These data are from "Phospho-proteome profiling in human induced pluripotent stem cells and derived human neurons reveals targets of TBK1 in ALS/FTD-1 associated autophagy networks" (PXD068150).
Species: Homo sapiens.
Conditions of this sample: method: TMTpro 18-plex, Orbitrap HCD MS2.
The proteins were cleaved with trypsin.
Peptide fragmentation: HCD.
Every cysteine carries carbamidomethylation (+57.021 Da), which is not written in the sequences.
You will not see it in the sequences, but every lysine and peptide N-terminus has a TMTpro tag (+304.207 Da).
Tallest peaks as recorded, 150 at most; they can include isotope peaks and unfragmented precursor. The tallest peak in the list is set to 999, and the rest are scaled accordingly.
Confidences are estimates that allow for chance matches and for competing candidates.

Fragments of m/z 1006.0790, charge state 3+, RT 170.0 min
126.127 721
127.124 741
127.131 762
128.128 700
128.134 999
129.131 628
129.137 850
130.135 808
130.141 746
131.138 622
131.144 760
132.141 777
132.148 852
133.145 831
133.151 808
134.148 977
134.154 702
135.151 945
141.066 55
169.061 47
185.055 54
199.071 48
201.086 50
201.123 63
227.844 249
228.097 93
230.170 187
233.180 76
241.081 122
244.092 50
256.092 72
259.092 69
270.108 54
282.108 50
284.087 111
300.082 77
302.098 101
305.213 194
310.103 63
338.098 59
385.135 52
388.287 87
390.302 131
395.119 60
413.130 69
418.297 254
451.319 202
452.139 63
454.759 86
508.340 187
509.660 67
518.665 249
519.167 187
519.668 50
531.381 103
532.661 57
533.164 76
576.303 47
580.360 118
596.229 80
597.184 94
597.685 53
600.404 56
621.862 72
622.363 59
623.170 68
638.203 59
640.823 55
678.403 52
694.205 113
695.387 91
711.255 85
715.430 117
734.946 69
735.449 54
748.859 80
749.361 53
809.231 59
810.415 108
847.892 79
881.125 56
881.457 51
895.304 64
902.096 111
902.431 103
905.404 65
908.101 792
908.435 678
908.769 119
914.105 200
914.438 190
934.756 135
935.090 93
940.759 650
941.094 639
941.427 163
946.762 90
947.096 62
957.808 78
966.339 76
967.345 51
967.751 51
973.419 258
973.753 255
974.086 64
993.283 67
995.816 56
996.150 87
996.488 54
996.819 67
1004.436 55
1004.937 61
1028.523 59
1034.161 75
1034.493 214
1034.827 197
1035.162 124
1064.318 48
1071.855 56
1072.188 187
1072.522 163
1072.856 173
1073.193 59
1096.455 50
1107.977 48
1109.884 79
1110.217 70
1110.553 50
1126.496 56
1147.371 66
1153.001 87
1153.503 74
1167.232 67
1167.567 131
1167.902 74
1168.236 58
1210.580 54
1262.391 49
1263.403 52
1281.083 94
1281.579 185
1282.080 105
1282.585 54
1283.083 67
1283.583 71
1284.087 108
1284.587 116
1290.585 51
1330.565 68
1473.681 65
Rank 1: ILS(ph)DS(ph)EDS(ph)ESEEQDREDGK
Confidence: 0.85
Alternative assignments: ILS(ph)DS(ph)EDSES(ph)EEQDREDGK (confidence 0.10)
Modifications: phosphorylation on S3, phosphorylation on S5 and phosphorylation on S8
Chemical formula: C100[13C]14H187N26[15N]4O58P3
Calculated mass: 3015.2169 Da
Precursor error: -0.6 ppm
Explained intensity: 57%
Backbone bonds with an ion: 8 of 18
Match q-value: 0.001
Source protein: Bromodomain and WD repeat-containing protein 1 (BRWD1, Q9NSI6)
Protein's organism: Homo sapiens
Peak labels (top candidate):
* 451.319 = y1
* 508.340 = y2
* 454.759 = y5²⁺
* 576.303 = y7²⁺
* 640.823 = y8²⁺
* 748.859 = y10²⁺
* 418.297 = b1
* 531.381 = b2
* 847.892 = y12-H3PO4²⁺
* 905.404 = y13-H3PO4²⁺
* 600.404 = b3-H3PO4
* 715.430 = b4-H3PO4
* 1126.496 = b7-H3PO4
* 390.302 = a1
* 973.419 = parent-H3PO4³⁺
* 305.213 = whole tag
* 126.127 = reporter
* 127.124 = reporter
* 127.131 = reporter
* 128.128 = reporter
* 128.134 = reporter
* 129.131 = reporter
* 129.137 = reporter
* 130.135 = reporter
* 130.141 = reporter
* 131.138 = reporter
* 131.144 = reporter
* 132.141 = reporter
* 132.148 = reporter
* 133.145 = reporter
* 133.151 = reporter
* 134.148 = reporter
* 134.154 = reporter
* 135.151 = reporter
* 749.361 = y10²⁺ 13C
* 973.753 = parent-H3PO4³⁺ 13C
* 974.086 = parent-H3PO4³⁺ 13C2